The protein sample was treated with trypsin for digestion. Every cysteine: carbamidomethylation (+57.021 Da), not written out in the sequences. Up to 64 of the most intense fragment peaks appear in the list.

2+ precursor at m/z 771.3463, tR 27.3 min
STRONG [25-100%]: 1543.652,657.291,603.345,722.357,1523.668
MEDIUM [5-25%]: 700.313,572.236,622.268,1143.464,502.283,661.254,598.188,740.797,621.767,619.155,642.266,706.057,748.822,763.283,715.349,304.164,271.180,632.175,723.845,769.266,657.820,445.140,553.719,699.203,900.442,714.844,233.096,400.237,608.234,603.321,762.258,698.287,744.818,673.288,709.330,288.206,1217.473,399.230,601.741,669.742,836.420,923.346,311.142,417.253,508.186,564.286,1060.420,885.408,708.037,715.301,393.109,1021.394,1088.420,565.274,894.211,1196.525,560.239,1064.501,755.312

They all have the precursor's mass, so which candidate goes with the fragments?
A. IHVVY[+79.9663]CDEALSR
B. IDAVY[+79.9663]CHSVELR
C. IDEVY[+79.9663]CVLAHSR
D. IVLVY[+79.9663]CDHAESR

Candidate B, IDAVY[+79.9663]CHSVELR. Matches (b and y ions) = 0 for A, 10 for B, 2 for C and 0 for D.

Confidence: 0.99
Assigned peaks: 271.180 -> y2-NH3, 288.206 -> y2, 399.230 -> b4, 417.253 -> y3, 572.236 -> y8^2, 603.345 -> y5, 621.767 -> y9^2, 642.266 -> b5, 657.291 -> y10^2, 722.357 -> parent-H3PO4^2, 900.442 -> y7, 1143.464 -> y8